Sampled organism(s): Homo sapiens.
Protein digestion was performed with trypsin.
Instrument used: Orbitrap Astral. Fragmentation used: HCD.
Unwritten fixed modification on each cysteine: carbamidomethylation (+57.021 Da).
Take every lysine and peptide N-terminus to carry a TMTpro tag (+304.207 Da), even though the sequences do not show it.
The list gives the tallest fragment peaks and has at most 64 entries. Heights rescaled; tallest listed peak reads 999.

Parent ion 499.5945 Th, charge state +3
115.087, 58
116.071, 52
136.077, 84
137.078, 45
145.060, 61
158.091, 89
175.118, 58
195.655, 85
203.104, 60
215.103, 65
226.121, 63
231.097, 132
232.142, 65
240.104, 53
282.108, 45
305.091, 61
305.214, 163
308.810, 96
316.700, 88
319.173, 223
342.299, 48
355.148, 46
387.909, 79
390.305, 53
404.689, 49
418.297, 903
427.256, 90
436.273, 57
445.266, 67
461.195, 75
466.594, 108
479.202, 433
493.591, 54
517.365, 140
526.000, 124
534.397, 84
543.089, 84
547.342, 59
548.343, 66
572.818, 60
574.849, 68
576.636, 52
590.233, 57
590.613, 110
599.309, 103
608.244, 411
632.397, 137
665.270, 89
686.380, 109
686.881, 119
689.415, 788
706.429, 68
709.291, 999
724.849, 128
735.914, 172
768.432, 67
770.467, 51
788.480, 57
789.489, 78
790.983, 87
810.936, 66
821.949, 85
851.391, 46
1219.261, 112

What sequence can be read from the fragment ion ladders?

With a charge of 3+, the precursor at m/z 499.5945 amounts to 1495.762 Da as a neutral molecule.

The y series is read from the C-terminus and starts from water plus a proton (19.018):
y1 175.118: +156.100 = R
y2 232.142: +57.024 = G
y3 319.173: +87.031 = S
y4 479.202: +160.029 = C(+57.02)
y5 608.244: +129.042 = E
y6 709.291: +101.047 = T
Going from the last y ion to the whole peptide (MH+): 787.48 = an unread stretch

b ladder from the N-terminus, baseline proton = 1.007:
b1 418.297: +417.290 = L/I with the terminal +304.21
b2 517.365: +99.068 = V
b3 632.397: +115.032 = D
b4 689.415: +57.018 = G
b5 788.480: +99.065 = V

The matched sequence, LVDGVTECSGR, has a theoretical mass of 1495.763 Da. These steps cannot tell L from I.

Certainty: confident, 99%
Explained peaks: 145.060 -> SG internal, 158.091 -> y1-NH3, 175.118 -> y1, 215.103 -> VD internal, 231.097 -> y4-H2O++, 232.142 -> y2, 240.104 -> y4++, 305.091 -> CSG internal, 305.214 -> cleaved tag, 319.173 -> y3, 355.148 -> y6++, 390.305 -> a1, 404.689 -> y7++, 418.297 -> b1, 461.195 -> y4-H2O, 479.202 -> y4, 493.591 -> p-H2O+++, 517.365 -> b2, 590.233 -> y5-H2O, 608.244 -> y5, 632.397 -> b3, 689.415 -> b4, 709.291 -> y6, 770.467 -> b5-H2O, 788.480 -> b5